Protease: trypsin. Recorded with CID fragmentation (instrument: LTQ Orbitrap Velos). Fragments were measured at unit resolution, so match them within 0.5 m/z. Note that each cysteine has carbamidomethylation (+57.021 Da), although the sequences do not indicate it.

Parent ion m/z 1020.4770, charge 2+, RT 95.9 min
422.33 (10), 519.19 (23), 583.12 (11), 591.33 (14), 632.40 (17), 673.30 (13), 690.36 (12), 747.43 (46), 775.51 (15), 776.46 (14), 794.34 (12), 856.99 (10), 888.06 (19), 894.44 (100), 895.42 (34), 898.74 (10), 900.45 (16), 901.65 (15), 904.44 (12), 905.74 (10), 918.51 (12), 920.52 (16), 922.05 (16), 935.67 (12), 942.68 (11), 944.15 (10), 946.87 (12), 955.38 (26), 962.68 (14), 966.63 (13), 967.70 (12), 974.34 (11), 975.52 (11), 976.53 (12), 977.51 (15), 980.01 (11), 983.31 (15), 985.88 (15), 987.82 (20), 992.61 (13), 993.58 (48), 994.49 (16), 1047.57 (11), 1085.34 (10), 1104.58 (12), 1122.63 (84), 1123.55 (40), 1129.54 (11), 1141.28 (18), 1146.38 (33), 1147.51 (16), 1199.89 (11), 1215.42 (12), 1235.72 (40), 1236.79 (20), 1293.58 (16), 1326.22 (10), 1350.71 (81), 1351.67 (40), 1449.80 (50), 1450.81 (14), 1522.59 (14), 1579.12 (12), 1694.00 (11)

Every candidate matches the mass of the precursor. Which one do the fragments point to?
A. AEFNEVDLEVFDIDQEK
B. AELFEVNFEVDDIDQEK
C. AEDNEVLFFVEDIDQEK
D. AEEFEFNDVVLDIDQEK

Answer A: AEFNEVDLEVFDIDQEK. Ion types: b and y; matched: 17 for A, 7 for B, 8 for C and 5 for D.

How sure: 0.99
Identified fragments:
y4 519.19
b5 591.33
y5 632.40
b6-17 673.30
b6 690.36
y6 747.43
y7 894.44
y7 13C 895.42
b8-18 900.45
b8 918.51
y15^2+ 920.52
y8-18 975.52
y8 993.58
y8 13C 994.49
b9 1047.57
y9-18 1104.58
y9 1122.63
y9 13C 1123.55
b10-17 1129.54
y10 1235.72
y10 13C 1236.79
b11 1293.58
y11 1350.71
y11 13C 1351.67
y12 1449.80
y12 13C 1450.81